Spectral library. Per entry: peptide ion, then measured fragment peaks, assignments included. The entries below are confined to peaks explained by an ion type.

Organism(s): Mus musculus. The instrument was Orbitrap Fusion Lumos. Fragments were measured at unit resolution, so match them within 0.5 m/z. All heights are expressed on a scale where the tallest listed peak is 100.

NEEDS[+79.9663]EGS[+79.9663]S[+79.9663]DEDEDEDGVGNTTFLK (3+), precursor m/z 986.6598
(780.34,100) [y(7)];(244.16,50) [b(2)];(781.41,46) [y(7) isotope];(407.09,45) [y(3)]
(129.12,42) [y(1)-H2O];(508.12,34) [y(4)];(147.25,33) [y(1)];(260.17,31) [y(2)]
(373.21,31) [b(3)];(471.17,29) [b(4)-NH3];(879.40,28) [y(8)];(216.09,26) [a(2)]
(936.34,25) [y(9)];(1051.49,21) [y(10)];(686.31,19) [b(6)-H3PO4];(937.26,18) [y(9) isotope]
(526.21,17) [y(10)^2+]
Confidence: very strong

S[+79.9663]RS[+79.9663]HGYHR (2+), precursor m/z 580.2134
(491.39,100) [b(3)];(175.13,33) [y(1)];(136.10,20) [immonium Y];(669.38,13) [y(5)]
(738.29,11) [y(6)-H3PO4];(312.20,8) [y(2)];(226.11,7) [b(2)-H3PO4]
Confidence: very strong